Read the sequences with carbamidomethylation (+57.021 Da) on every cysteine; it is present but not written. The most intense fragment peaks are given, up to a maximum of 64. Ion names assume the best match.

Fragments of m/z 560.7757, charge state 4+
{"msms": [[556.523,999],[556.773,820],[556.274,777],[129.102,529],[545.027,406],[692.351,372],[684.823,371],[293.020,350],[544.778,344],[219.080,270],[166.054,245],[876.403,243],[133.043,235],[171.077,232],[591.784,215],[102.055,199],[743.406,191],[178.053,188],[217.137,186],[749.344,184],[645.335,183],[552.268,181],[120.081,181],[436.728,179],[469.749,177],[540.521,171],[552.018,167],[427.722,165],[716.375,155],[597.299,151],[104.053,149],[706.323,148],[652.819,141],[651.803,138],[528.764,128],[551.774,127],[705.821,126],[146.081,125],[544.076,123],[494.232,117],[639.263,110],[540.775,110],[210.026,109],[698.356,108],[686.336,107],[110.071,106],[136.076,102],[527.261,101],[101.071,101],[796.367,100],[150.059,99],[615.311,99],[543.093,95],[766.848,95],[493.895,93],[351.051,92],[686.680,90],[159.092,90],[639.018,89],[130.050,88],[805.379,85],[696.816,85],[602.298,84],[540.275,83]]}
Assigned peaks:
166.054 y1
469.749 y7^2+
527.261 y8^2+
591.784 y9^2+
684.823 y10^2+
749.344 y11^2+
615.311 b5
743.406 b6
436.728 b7^2+
651.803 b10^2+
692.351 b16^3+
597.299 b5-18
427.722 b7-18^2+
102.055 a1
544.778 precursor-64^4+
556.274 precursor-18^4+
556.523 precursor-17^4+
104.053 imm. M
159.092 imm. W
545.027 precursor-64^4+ iso1
556.773 precursor-17^4+ iso1
Top candidate: EERLSKEWEDSKRWSKM(ox)
Certainty: 90%
Molecular formula: C96H150N28O32S; Theoretical neutral mass: 2239.0692 Da; Precursor error: +2.0 ppm; Bond coverage: 7 of 16; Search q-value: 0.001; Protein: Chromogranin-A (CHGA, P10645); Location: 329-345; Protein's organism: Homo sapiens

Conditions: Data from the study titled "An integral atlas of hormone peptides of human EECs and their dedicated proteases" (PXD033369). The analysed material came from Homo sapiens. No protease was added before measurement. The instrument in this experiment was Orbitrap Exploris 480.